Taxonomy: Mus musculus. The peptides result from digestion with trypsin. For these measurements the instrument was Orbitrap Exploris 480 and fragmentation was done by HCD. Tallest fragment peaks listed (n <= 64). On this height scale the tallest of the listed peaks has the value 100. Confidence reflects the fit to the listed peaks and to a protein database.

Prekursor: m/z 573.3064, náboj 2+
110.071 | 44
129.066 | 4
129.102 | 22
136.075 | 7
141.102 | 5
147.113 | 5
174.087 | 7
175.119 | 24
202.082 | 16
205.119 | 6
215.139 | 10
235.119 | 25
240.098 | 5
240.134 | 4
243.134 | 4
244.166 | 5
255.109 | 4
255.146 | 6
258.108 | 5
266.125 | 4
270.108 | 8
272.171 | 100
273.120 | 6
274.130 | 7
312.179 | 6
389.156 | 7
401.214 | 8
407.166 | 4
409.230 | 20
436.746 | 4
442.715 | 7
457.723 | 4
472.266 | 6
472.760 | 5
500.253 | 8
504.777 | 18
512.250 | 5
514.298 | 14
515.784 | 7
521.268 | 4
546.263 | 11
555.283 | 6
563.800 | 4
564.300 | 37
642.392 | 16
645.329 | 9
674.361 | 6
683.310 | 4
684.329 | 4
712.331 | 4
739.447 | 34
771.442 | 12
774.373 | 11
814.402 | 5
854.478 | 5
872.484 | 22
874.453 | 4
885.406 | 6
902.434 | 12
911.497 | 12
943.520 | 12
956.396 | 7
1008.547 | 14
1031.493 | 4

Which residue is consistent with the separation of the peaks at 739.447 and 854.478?
Taking the difference yields 115.031, in agreement with aspartate (D), residue mass 115.027.

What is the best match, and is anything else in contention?
HPGDPERLPK
Posterior probability: 98%

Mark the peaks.
110.071 Imm-H, 129.102 y1-H2O, 147.113 y1, 235.119 b2, 244.166 y2, 270.108 internal-PGD, 274.130 b3-H2O, 389.156 b4-H2O, 407.166 b4, 500.253 b9^2+, 504.777 y9^2+, 564.300 parent-H2O^2+, 642.392 y5, 739.447 y6, 854.478 y7, 911.497 y8, 1008.547 y9